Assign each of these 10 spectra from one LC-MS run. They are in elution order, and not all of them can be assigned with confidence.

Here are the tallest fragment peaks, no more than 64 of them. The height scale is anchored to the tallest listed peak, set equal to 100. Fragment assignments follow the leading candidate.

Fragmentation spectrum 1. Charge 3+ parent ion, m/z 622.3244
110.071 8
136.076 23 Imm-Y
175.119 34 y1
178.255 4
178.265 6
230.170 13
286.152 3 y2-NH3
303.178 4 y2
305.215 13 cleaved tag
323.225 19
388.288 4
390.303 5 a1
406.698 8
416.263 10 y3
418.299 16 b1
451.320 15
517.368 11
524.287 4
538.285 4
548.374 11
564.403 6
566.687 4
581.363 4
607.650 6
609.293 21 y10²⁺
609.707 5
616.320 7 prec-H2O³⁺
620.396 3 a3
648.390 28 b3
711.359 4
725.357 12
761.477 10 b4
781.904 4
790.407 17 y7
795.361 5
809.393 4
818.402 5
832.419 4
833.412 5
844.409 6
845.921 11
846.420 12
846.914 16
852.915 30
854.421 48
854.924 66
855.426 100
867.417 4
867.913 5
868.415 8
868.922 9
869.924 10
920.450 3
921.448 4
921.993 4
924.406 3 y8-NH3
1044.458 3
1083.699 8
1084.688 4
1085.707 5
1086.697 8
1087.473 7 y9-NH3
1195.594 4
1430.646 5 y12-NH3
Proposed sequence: (+304.21)-ITEIYEGTSEIQR with a sodium ion in place of a proton (+21.982 Da) (unlocalised), probability 90%
Protein's organism: Mus musculus

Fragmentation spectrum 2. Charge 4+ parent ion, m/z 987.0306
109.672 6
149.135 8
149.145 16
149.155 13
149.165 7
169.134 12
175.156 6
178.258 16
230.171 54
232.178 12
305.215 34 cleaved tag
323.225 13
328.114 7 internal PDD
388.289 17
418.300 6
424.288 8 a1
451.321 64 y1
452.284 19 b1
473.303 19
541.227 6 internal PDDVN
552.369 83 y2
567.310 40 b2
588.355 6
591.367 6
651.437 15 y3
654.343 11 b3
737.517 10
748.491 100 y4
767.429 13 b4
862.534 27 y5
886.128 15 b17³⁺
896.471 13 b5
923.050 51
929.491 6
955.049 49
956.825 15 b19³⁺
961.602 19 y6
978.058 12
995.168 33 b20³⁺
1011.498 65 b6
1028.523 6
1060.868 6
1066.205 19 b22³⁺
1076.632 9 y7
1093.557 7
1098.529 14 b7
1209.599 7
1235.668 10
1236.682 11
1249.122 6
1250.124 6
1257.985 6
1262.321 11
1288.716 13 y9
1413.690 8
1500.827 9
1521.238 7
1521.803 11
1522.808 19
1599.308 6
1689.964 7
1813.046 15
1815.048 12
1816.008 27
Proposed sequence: (+304.21)-FDSLEDSPEEREPLQK(+304.21)FPDDVNPVTK(+304.21) picked at isotope +1, probability 95%
Chemical formula: C157[13C]21H278N36[15N]6O57
Calculated monoisotopic mass: 3943.0673 Da
Protein's organism: Mus musculus
Residues whose order the peaks leave open: P8-F17, P18-D19

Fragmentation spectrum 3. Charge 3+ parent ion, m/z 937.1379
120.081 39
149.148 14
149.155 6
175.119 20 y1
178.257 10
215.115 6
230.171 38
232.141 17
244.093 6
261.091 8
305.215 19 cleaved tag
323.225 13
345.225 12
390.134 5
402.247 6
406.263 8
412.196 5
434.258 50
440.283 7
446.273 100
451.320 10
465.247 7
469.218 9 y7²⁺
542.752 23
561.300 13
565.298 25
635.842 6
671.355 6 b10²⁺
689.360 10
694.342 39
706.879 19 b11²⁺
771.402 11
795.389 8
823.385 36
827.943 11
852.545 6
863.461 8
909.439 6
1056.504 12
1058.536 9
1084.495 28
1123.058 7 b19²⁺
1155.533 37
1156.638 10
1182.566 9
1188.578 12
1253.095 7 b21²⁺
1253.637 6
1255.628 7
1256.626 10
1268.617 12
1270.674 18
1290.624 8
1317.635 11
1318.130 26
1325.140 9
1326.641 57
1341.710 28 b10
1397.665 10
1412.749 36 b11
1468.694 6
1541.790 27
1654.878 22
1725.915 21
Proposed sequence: (+304.21)-SQPPTSPEGRATRGGSQMDM(+15.99)LQR picked at isotope +2, probability 30%

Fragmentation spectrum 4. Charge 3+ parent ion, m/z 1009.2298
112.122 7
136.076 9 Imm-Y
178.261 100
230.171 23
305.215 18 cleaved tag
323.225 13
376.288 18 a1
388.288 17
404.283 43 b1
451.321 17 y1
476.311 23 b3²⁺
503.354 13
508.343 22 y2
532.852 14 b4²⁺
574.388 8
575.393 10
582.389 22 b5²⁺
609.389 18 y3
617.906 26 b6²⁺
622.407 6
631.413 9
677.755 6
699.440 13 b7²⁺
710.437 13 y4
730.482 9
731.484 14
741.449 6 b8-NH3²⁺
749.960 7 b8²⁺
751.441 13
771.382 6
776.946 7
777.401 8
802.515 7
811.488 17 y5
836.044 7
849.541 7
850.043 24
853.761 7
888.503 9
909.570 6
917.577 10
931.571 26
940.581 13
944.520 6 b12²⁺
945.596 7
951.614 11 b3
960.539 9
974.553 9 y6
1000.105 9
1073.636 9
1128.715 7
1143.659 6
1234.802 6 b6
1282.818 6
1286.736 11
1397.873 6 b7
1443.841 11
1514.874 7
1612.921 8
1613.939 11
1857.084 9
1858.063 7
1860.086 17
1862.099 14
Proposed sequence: (+304.21)-VK(+304.21)DIVAYTC(+57.02)TAGYYTTTGK(+304.21) picked at isotope +1, probability 99%
Chemical formula: C118[13C]21H221N25[15N]6O40S
Calculated monoisotopic mass: 3023.6459 Da
Protein's organism: Mus musculus
Residues whose order the peaks leave open: K2-D3, C9-G12

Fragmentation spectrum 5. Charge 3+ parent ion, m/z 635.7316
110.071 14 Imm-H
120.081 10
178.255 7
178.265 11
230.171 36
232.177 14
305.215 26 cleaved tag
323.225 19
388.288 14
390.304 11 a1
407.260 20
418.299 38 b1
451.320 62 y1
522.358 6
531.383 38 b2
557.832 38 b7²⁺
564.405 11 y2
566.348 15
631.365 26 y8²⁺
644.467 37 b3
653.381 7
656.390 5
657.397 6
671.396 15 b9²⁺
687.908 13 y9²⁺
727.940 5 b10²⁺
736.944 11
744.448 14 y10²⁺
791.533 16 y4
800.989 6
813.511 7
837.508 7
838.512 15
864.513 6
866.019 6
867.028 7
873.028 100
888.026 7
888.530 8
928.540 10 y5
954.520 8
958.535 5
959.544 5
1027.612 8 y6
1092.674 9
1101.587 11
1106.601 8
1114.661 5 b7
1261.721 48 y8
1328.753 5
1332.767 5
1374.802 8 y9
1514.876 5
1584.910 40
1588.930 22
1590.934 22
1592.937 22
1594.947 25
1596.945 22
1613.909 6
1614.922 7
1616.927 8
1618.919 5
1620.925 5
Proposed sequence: (+304.21)-LILPHVDVQLK(+304.21) and a sodium ion in place of a proton (+21.982 Da), position not fixed by the fragments, probability 90%
Protein's organism: Mus musculus

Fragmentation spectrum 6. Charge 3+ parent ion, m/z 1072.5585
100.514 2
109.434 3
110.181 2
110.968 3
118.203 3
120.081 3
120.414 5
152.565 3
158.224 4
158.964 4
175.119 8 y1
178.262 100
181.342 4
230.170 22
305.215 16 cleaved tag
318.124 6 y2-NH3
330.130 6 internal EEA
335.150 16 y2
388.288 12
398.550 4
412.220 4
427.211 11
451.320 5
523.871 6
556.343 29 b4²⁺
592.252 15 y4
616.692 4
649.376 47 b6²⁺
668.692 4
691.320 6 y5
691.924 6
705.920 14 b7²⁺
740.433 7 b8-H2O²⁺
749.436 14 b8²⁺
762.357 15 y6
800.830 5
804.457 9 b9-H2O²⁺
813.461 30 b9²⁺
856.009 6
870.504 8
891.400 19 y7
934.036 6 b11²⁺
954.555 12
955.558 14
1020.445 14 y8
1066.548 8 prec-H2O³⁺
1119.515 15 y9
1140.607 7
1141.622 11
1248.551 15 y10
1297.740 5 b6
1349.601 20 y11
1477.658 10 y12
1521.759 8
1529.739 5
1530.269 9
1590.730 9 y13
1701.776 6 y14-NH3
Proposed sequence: (+304.21)-KK(+304.21)MDADLSQLQTEVEEAVQEC(+57.02)R, probability 90%; K(+304.21)K(+304.21)MDADLSQLQTEVEEAVQEC(+57.02)R, probability 10%
Too few site-determining ions to place the modification firmly.
Chemical formula: C122[13C]14H229N33[15N]4O47S2
Calculated monoisotopic mass: 3214.6459 Da
Error: +2.4 ppm
Protein's organism: Mus musculus
Residues whose order the peaks leave open: K1-D4, A5-D6, Q19-E20

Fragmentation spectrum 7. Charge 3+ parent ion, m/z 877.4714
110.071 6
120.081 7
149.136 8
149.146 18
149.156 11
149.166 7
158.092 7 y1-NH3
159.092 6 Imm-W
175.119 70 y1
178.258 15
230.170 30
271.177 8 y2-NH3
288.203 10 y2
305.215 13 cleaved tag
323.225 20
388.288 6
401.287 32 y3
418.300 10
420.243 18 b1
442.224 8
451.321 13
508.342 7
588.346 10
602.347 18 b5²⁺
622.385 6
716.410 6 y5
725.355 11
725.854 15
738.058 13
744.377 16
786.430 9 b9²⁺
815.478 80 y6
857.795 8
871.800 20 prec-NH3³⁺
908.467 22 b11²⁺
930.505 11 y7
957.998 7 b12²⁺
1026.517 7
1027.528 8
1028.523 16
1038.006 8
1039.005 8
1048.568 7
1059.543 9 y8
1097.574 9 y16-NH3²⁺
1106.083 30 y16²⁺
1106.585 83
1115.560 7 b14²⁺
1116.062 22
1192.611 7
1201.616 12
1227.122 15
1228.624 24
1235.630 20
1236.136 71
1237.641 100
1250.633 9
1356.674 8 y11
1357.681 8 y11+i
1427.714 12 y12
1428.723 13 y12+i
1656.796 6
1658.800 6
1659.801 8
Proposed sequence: (+304.21)-DSK(+304.21)LEAPAEEDVWEILR plus a sodium ion in place of a proton (+21.982 Da), site not determined, probability 90%
Protein's organism: Mus musculus

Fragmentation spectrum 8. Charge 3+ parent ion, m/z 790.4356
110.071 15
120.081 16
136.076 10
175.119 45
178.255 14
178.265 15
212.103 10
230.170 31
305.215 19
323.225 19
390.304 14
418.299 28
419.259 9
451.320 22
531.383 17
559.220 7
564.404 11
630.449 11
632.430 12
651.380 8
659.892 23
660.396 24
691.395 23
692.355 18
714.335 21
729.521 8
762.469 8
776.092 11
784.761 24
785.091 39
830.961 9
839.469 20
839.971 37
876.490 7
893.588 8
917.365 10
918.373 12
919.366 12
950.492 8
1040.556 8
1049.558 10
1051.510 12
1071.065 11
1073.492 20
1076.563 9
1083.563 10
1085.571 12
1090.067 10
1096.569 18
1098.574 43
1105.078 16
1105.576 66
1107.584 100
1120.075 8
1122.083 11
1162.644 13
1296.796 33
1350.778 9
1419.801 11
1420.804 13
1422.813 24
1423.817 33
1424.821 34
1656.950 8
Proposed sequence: unknown

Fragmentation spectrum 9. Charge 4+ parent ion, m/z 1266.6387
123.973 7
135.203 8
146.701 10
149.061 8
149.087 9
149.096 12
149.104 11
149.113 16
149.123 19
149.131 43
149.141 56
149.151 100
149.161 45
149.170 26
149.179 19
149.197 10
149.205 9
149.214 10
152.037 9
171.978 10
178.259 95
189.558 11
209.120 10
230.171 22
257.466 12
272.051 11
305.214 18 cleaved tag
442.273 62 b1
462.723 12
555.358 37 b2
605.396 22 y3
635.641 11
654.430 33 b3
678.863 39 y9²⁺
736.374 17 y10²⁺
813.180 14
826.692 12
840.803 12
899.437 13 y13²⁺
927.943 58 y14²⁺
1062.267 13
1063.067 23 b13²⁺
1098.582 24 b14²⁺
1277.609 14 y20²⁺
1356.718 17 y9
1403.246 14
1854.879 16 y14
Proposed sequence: (+304.21)-HLVGVC(+57.02)YTEEEAK(+304.21)ALAEEVEVQDGPNDDGEMFMRPGK(+304.21) picked at isotope +1, probability 90%
Chemical formula: C200[13C]21H348N50[15N]6O72S3
Calculated monoisotopic mass: 5061.4980 Da
Protein's organism: Mus musculus
Residues whose order the peaks leave open: G4-K13, L15-E17, E18-D23, P25-D27, G29-R34, P35-K37

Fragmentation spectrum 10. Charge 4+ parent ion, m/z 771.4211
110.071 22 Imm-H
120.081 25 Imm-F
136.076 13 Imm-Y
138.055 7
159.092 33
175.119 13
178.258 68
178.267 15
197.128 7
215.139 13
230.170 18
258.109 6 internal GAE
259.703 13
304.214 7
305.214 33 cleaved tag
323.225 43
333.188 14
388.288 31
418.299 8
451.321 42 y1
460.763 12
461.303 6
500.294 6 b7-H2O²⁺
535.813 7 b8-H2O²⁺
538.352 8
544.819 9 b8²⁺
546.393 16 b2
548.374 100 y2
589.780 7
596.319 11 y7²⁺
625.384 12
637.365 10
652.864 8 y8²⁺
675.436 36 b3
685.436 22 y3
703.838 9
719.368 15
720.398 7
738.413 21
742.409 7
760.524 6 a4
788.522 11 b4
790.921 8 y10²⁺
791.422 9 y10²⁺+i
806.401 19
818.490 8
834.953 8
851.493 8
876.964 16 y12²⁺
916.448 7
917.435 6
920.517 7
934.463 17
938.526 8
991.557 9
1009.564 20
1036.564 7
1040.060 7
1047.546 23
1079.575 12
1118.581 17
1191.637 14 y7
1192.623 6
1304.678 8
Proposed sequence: K(+304.21)IEIGDGAELTAEFLYDEVHPK(+304.21), probability 98%
Chemical formula: C128[13C]14H222N28[15N]4O43
Calculated monoisotopic mass: 3081.6520 Da
Error: +1.1 ppm
Protein's organism: Mus musculus
Residues whose order the peaks leave open: K1-I2, G5-A8, E9-L10, T11-A12, E13-F14, Y16-V19

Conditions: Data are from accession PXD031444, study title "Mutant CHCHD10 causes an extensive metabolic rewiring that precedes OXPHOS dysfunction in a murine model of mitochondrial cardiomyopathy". Taxonomy: Mus musculus. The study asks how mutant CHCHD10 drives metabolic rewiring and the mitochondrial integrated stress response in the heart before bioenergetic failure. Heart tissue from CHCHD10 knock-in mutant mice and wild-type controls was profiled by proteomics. Sample details: material: heart. The digesting enzyme was trypsin. Acquisition details: instrument Orbitrap Fusion Lumos, fragmentation HCD.